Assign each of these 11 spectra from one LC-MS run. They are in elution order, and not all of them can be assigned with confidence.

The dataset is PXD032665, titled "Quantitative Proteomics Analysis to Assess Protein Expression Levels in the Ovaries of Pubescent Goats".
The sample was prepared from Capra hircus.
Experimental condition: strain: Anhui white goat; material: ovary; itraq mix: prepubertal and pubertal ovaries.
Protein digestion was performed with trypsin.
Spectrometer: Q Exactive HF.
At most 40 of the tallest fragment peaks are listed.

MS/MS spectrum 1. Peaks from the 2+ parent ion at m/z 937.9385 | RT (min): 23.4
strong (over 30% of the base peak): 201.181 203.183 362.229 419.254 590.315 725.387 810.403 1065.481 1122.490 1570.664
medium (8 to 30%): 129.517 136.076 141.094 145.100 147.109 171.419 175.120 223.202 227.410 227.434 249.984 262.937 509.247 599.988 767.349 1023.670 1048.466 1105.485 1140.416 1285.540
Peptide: (+304.21)-GGGNYGPGGSGGSGGYGGR - fairly high, 90%
Molecular formula: C70[13C]7H115N26[15N]O28; Error: +0.8 ppm; Backbone bonds with an ion: 8 of 18; Observed mass: 1873.862 Da
Ion assignments: 175.120 [y_1], 509.247 [y_5], 767.349 [y_9], 1065.481 [y_13], 1122.490 [y_14], 1285.540 [y_15], 362.229 [b_1], 419.254 [b_2], 590.315 [b_4], 810.403 [b_6], 1105.485 [y_14-NH3], 136.076 [immonium Y]

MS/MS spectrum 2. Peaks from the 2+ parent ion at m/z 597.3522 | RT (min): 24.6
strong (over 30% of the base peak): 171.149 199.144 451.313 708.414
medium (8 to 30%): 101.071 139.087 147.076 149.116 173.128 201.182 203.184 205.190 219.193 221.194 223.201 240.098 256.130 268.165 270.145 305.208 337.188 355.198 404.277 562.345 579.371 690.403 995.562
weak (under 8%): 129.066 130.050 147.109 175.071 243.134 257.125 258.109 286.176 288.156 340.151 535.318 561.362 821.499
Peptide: VVSSIEQK(+304.21) - high, 99%
Molecular formula: C45[13C]7H92N13[15N]O17; Error: -6.0 ppm; Backbone bonds with an ion: 6 of 7; Observed mass: 1192.690 Da
Ion assignments: 451.313 [y_1], 579.371 [y_2], 708.414 [y_3], 821.499 [y_4], 995.562 [y_6], 199.144 [b_2], 286.176 [b_3], 561.362 [y_2-H2O], 562.345 [y_2-NH3], 690.403 [y_3-H2O], 268.165 [b_3-H2O], 355.198 [b_4-H2O], 171.149 [a_2], 147.076 [int. SS-CO], 175.071 [int. SS], 240.098 [int. EQ-H2O], 243.134 [int. IE], 258.109 [int. EQ], 270.145 [int. SSI-H2O], 288.156 [int. SSI], 101.071 [immonium Q]

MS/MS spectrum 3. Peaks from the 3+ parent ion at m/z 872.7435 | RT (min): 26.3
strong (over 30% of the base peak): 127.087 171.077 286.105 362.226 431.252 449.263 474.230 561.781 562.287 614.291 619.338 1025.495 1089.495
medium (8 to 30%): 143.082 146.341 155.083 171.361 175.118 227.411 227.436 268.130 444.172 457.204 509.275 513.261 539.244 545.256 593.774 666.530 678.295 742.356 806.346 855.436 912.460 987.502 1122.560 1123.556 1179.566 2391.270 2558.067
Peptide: (+304.21)-GSP(+15.99)GPP(+15.99)GTP(+15.99)GDTGPP(+15.99)GLQGM(+15.99)P(+15.99)GER - very low, 35% / none of these - medium, 65%
Observed mass: 2615.209 Da
Ion assignments: 175.118 [y_1], 474.230 [y_4], 678.295 [y_6], 806.346 [y_7], 1089.495 [y_10], 545.256 [y_10++], 593.774 [y_11++], 449.263 [b_2], 619.338 [b_4], 987.502 [b_8], 457.204 [y_4-NH3], 614.291 [y_6-CH4SO], 1025.495 [y_10-CH4SO], 561.781 [y_11-CH4SO++], 1179.566 [y_12-CH4SO], 431.252 [b_2-H2O], 127.087 [int. GP-CO], 143.082 [int. P(+15.99)G-CO], 155.083 [int. GP], 171.077 [int. P(+15.99)G], 268.130 [int. P(+15.99)GP], 286.105 [int. P(+15.99)GD], 444.172 [int. P(+15.99)GDTG], 539.244 [int. P(+15.99)GPP(+15.99)GT], 562.287 [y_11-CH4SO++ isotope]

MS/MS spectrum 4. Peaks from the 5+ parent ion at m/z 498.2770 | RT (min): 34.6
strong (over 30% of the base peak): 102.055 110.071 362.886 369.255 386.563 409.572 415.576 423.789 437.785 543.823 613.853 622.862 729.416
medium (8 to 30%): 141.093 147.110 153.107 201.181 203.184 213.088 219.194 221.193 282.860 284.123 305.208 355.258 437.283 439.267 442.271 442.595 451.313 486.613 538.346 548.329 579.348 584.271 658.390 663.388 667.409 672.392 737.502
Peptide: (+304.21)-K(+304.21)HPDASVNFS(-18.01)EFSK(+304.21) - low, 40% / (+304.21)-K(+304.21)HPDASVNFSE(-18.01)FSK(+304.21) - very low, 15% / (+304.21)-K(+304.21)HPDASVNFSEFS(-18.01)K(+304.21) - very low, 15% / (+304.21)-K(+304.21)HPDAS(-18.01)VNFSEFSK(+304.21) - very low, 5% / none of these - very low, 25%
Observed mass: 2486.349 Da
Ion assignments (top candidate): 451.313 [y_1], 538.346 [y_2], 737.502 [b_1], 369.255 [b_1++], 437.785 [b_2++], 543.823 [b_4++], 362.886 [b_4+++], 579.348 [b_5++], 386.563 [b_5+++], 622.862 [b_6++], 415.576 [b_6+++], 672.392 [b_7++], 729.416 [b_8++], 486.613 [b_8+++], 667.409 [y_3-H2O], 613.853 [b_6-H2O++], 663.388 [b_7-H2O++], 284.123 [int. PDA], 102.055 [immonium E], 110.071 [immonium H], 305.208 [whole tag]

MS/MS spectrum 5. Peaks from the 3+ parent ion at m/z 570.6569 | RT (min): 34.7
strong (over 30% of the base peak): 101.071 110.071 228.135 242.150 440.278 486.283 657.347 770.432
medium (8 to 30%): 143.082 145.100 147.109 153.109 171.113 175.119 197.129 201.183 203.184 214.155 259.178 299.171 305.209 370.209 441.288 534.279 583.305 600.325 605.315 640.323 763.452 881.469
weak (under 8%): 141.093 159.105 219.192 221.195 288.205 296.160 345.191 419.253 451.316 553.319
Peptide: (+304.21)-NN(+0.98)ALQTPLHVAAR - low, 55% / none of these - low, 45%
Observed mass: 1708.949 Da
Ion assignments: 175.119 [y_1], 553.319 [y_5], 763.452 [y_7], 419.253 [b_1], 534.279 [b_2], 605.315 [b_3], 101.071 [immonium Q], 110.071 [immonium H], 305.209 [whole tag]

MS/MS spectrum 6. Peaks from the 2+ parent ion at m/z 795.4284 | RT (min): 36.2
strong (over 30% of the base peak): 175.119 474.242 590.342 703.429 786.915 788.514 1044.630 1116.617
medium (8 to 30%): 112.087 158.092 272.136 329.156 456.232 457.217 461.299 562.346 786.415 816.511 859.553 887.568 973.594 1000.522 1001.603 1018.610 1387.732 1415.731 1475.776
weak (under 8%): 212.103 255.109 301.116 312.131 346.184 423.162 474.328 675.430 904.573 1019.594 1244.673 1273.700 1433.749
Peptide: (+304.21)-VE(+57.02)IIANDQGNR - low, 40% / (+304.21)-VE(+57.02)ILANDQGNR - very low, 15% / none of these - low, 45%
Observed mass: 1588.842 Da
Ion assignments (top candidate): 175.119 [y_1], 346.184 [y_3], 474.242 [y_4], 1000.522 [y_9], 590.342 [b_2], 703.429 [b_3], 816.511 [b_4], 887.568 [b_5], 1001.603 [b_6], 1116.617 [b_7], 1244.673 [b_8], 1415.731 [b_10], 158.092 [y_1-NH3], 272.136 [y_2-NH3], 329.156 [y_3-NH3], 456.232 [y_4-H2O], 457.217 [y_4-NH3], 562.346 [a_2], 675.430 [a_3], 788.514 [a_4], 859.553 [a_5], 973.594 [a_6], 786.415 [precursor-H2O++], 786.915 [precursor-NH3++], 301.116 [int. AND], 112.087 [immonium R-NH3]

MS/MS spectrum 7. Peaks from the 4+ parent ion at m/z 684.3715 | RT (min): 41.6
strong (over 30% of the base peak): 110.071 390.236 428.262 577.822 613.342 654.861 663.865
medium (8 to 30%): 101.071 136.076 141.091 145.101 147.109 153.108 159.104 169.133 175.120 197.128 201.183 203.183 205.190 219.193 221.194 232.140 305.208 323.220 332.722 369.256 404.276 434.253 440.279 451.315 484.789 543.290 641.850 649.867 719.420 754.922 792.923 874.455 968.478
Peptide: (+304.21)-K(+304.21)AC(+57.02)ADAT(-18.01)LSQITNNIDPVGR - low, 55% / (+304.21)-K(+304.21)AC(+57.02)ADATLS(-18.01)QITNNIDPVGR - very low, 30% / none of these - very low, 15%
Protein's organism: Capra hircus; Observed mass: 2733.457 Da
Ion assignments (top candidate): 175.120 [y_1], 232.140 [y_2], 428.262 [y_4], 543.290 [y_5], 369.256 [b_1++], 484.789 [b_3++], 577.822 [b_5++], 613.342 [b_6++], 654.861 [b_7++], 754.922 [b_9++], 968.478 [y_9-NH3], 169.133 [int. T(-18.01)L-CO], 197.128 [int. T(-18.01)L], 101.071 [immonium Q]

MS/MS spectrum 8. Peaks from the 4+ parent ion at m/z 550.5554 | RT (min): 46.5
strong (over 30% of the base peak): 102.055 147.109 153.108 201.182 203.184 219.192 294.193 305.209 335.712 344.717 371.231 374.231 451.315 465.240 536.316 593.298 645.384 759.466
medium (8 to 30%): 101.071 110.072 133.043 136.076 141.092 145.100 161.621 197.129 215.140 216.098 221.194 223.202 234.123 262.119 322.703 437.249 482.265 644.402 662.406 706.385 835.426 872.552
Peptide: (+304.21)-C(+57.02)QLEINFNTLQT(-18.01)K(+304.21) - fairly high, 85% / none of these - very low, 15%
Molecular formula: C83[13C]14H159N25[15N]2O28S; Error: -2.5 ppm; Backbone bonds with an ion: 6 of 12; Observed mass: 2198.192 Da
Ion assignments: 451.315 [y_1], 662.406 [y_3], 465.240 [b_1], 593.298 [b_2], 706.385 [b_3], 835.426 [b_4], 644.402 [y_3-H2O], 645.384 [y_3-NH3], 322.703 [y_3-H2O++], 437.249 [a_1], 101.071 [immonium Q], 102.055 [immonium E], 133.043 [immonium C(cam)], 305.209 [whole tag]

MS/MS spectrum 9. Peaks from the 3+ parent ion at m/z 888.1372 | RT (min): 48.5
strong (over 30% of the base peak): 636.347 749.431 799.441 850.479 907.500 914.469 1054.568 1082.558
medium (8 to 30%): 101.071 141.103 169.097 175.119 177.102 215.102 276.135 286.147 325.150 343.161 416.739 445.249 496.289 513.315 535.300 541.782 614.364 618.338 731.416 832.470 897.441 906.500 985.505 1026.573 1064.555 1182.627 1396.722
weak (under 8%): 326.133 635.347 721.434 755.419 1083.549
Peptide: (+304.21)-TETITGFQVDAIPAN(+0.98)GQTPIQR - high, 99%
Molecular formula: C109[13C]7H188N31[15N]O39; Error: -0.7 ppm; Backbone bonds with an ion: 15 of 21; Protein's organism: Capra hircus; Observed mass: 2661.390 Da
Ion assignments: 175.119 [y_1], 513.315 [y_4], 614.364 [y_5], 799.441 [y_7], 914.469 [y_8], 985.505 [y_9], 1082.558 [y_10], 541.782 [y_10++], 1064.555 [y_20++], 535.300 [b_2], 636.347 [b_3], 749.431 [b_4], 850.479 [b_5], 907.500 [b_6], 1054.568 [b_7], 1182.627 [b_8], 1396.722 [b_10], 286.147 [y_2-NH3], 496.289 [y_4-NH3], 897.441 [y_8-NH3], 618.338 [b_3-H2O], 731.416 [b_4-H2O], 832.470 [b_5-H2O], 721.434 [a_4], 1026.573 [a_7], 141.103 [int. PA-CO], 169.097 [int. PA], 215.102 [int. VD], 276.135 [int. FQ], 343.161 [int. QVD], 101.071 [immonium Q]

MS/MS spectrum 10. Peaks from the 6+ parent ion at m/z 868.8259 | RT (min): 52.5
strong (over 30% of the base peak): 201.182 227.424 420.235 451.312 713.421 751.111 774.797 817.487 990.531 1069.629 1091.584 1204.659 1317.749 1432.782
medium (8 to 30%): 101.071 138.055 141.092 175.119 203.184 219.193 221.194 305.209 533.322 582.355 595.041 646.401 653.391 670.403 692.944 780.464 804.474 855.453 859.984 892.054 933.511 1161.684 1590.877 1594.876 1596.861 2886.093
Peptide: (+304.21)-K(+304.21)QSK(+304.21)PVTTPEEIAQVATISAN(+0.98)GDK(+304.21)EIGNIISDAMK(+304.21) with an M+2 precursor - low, 60% / (+304.21)-K(+304.21)QSK(+304.21)PVTTPEEIAQVATISANGDK(+304.21)EIGNIISDAMK(+304.21) with an M+3 precursor - very low, 15% / (+304.21)-K(+304.21)QSK(+304.21)PVTTPEEIAQVATISANGDK(+304.21)EIGN(+0.98)IISDAMK(+304.21) with an M+2 precursor - very low, 10% / none of these - very low, 15%
Observed mass: 5206.912 Da (M+2 peak)
Ion assignments (top candidate): 451.312 [y_1], 582.355 [y_2], 653.391 [y_3], 855.453 [y_5], 692.944 [b_4++], 892.054 [b_8++], 595.041 [b_8+++], 670.403 [b_10+++], 1069.629 [b_11++], 713.421 [b_11+++], 751.111 [b_12+++], 1161.684 [b_13++], 774.797 [b_13+++], 817.487 [b_14+++], 101.071 [immonium Q], 305.209 [whole tag]

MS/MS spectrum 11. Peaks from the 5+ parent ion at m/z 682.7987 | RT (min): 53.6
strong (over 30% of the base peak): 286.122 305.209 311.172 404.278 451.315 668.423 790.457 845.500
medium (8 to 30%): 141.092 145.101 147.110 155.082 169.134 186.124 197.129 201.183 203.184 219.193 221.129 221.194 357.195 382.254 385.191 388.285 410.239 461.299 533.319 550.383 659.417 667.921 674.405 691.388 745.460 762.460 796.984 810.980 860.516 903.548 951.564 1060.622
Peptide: (+304.21)-VETGVLK(+304.21)PGMVVT(-18.01)FAPVNVTTEVK(+304.21) - low, 60% / (+304.21)-VETGVLK(+304.21)PGMVVTFAPVNVTT(-18.01)EVK(+304.21) - very low, 20% / (+304.21)-VETGVLK(+304.21)PGMVVTFAPVNVTTE(-18.01)VK(+304.21) - very low, 5% / none of these - very low, 15%
Protein's organism: Capra hircus; Observed mass: 3408.957 Da
Ion assignments (top candidate): 451.315 [y_1], 550.383 [y_2], 404.278 [b_1], 533.319 [b_2], 691.388 [b_4], 790.457 [b_5], 903.548 [b_6], 668.423 [b_7++], 745.460 [b_9++], 810.980 [b_10++], 860.516 [b_11++], 951.564 [b_13++], 1060.622 [b_15++], 762.460 [y_4-H2O], 659.417 [b_7-H2O++], 155.082 [int. PG], 169.134 [int. PV-CO], 197.129 [int. PV], 286.122 [int. PGM], 311.172 [int. PVN], 385.191 [int. PGMV], 410.239 [int. PVNV], 305.209 [whole tag]